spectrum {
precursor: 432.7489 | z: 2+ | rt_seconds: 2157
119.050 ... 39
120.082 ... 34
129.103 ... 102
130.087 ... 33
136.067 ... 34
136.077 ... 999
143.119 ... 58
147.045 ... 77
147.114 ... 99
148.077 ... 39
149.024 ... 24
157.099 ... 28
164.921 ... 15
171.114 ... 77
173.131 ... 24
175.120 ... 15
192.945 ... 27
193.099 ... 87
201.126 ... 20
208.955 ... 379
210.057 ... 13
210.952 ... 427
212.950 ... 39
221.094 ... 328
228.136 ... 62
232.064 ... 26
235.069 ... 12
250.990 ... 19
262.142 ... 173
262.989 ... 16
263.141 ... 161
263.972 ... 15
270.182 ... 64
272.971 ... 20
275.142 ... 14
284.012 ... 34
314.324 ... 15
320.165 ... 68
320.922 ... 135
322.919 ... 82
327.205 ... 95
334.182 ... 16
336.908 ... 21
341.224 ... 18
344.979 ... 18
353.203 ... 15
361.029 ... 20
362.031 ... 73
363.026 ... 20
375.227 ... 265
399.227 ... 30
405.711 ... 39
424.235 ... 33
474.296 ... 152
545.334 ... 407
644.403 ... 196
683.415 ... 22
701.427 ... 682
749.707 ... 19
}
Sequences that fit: {"YGVAVLDK": "99%"}
Molecular formula: C40H65N9O12 | Calculated monoisotopic mass: 863.4753 Da | Share of listed intensity explained: 67% | Source protein: TRAF3-interacting JNK-activating modulator (TRAF3IP3, Q9Y228) | Residues: 185-192 | Neutral mass: 863.483 Da | Stretches of unproven order: none
Assignments: 129.103 (y1-H2O) | 130.087 (y1-NH3) | 136.077 (Imm-Y) | 143.119 (VA-CO internal) | 147.114 (y1) | 157.099 (GV internal) | 171.114 (VA internal) | 193.099 (a2) | 221.094 (b2) | 228.136 (GVA internal) | 262.142 (y2) | 270.182 (VAV internal) | 320.165 (b3) | 327.205 (GVAV internal) | 375.227 (y3) | 399.227 (AVLD internal) | 424.235 (parent-NH3++) | 474.296 (y4) | 545.334 (y5) | 644.403 (y6) | 683.415 (y7-H2O) | 701.427 (y7)

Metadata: The sample comes from Homo sapiens. Precursors were fragmented using HCD.